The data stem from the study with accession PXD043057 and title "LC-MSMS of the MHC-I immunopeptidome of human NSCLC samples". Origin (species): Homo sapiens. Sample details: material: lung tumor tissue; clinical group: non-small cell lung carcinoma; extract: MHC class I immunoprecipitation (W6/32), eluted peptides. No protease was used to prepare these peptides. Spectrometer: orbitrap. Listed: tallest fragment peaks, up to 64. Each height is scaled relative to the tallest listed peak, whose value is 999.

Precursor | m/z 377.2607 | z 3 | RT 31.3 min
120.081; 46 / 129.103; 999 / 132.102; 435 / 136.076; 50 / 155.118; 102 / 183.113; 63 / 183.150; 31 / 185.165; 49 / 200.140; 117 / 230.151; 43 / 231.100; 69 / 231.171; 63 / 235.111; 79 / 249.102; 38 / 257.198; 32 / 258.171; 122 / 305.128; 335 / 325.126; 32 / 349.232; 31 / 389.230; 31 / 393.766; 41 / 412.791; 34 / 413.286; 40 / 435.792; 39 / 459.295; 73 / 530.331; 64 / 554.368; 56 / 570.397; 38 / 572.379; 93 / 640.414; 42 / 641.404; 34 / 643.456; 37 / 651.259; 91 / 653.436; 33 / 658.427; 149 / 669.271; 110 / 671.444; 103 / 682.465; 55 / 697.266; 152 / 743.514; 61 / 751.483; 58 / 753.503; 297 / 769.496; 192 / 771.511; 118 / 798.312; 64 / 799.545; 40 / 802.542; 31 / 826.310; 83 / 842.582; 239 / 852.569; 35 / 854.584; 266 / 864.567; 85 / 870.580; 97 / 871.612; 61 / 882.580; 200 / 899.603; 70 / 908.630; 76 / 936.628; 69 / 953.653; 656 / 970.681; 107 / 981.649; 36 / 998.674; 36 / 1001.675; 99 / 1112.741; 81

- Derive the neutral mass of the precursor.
  First m/z − 1.00728, then × 3: 1128.760 Da.

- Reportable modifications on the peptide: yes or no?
  Negative.

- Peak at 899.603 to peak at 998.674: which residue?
  gap=99.071; residue=valine (V); residue mass=99.068

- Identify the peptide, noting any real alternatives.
  KAKTTKKIVL
P(correct): 0.99

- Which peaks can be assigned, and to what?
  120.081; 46 ? / 129.103; 999 ? / 132.102; 435 y1 / 136.076; 50 ? / 155.118; 102 ? / 183.113; 63 b2-NH3 / 183.150; 31 ? / 185.165; 49 ? / 200.140; 117 b2 / 230.151; 43 ? / 231.100; 69 ? / 231.171; 63 y2 / 235.111; 79 ? / 249.102; 38 ? / 257.198; 32 ? / 258.171; 122 ? / 305.128; 335 ? / 325.126; 32 ? / 349.232; 31 ? / 389.230; 31 ? / 393.766; 41 b7^2 / 412.791; 34 ? / 413.286; 40 ? / 435.792; 39 ? / 459.295; 73 int KTTK / 530.331; 64 b5 / 554.368; 56 ? / 570.397; 38 ? / 572.379; 93 ? / 640.414; 42 b6-H2O / 641.404; 34 b6-NH3 / 643.456; 37 ? / 651.259; 91 ? / 653.436; 33 ? / 658.427; 149 b6 / 669.271; 110 ? / 671.444; 103 ? / 682.465; 55 ? / 697.266; 152 ? / 743.514; 61 ? / 751.483; 58 ? / 753.503; 297 ? / 769.496; 192 b7-NH3 / 771.511; 118 ? / 798.312; 64 ? / 799.545; 40 ? / 802.542; 31 y7 / 826.310; 83 ? / 842.582; 239 ? / 852.569; 35 ? / 854.584; 266 ? / 864.567; 85 ? / 870.580; 97 ? / 871.612; 61 a8 / 882.580; 200 b8-NH3 / 899.603; 70 b8 / 908.630; 76 ? / 936.628; 69 ? / 953.653; 656 ? / 970.681; 107 a9 / 981.649; 36 b9-NH3 / 998.674; 36 b9 / 1001.675; 99 y9 / 1112.741; 81 ?

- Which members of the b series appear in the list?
  b2, b5, b6, b7, b8 and b9.

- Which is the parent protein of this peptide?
  Large ribosomal subunit protein eL42 (RPL36A, P83881), residues 59 to 68; it is shared, with other genes numbering 1.